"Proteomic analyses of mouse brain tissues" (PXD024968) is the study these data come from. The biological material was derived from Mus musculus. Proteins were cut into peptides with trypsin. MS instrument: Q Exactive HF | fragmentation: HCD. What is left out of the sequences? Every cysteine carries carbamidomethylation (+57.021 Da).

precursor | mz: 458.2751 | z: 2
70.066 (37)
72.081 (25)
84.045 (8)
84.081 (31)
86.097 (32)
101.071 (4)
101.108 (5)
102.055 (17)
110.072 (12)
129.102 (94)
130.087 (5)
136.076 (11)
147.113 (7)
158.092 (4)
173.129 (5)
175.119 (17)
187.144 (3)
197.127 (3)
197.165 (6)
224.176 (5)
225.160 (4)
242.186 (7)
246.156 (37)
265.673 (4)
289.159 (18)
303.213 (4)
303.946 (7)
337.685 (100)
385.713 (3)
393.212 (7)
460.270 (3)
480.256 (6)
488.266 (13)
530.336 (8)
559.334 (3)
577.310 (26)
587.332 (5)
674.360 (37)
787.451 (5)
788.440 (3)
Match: KLPPSFAR
ID confidence: 0.99
Alternative assignments: n/a
Modifications: none
Chemical formula: C43H70N12O10
Bonds covered: 6 of 7
Protein match: Titin (Ttn, A2ASS6)
Position in protein: 8001-8008
Organism: Mus musculus
Ions assigned: 337.685 y6²⁺ | 70.066 P immonium | 246.156 y2 | 674.360 y6 | 86.097 L/I immonium | 84.081 K-NH3 immonium | 577.310 y5 | 289.159 y5²⁺ | 175.119 y1 | 242.186 b2 | 480.256 y4 | 224.176 b2-H2O | 101.108 a1 | 787.451 y7 | 158.092 y1-NH3 | 225.160 b2-NH3 | 385.713 y7-NH3²⁺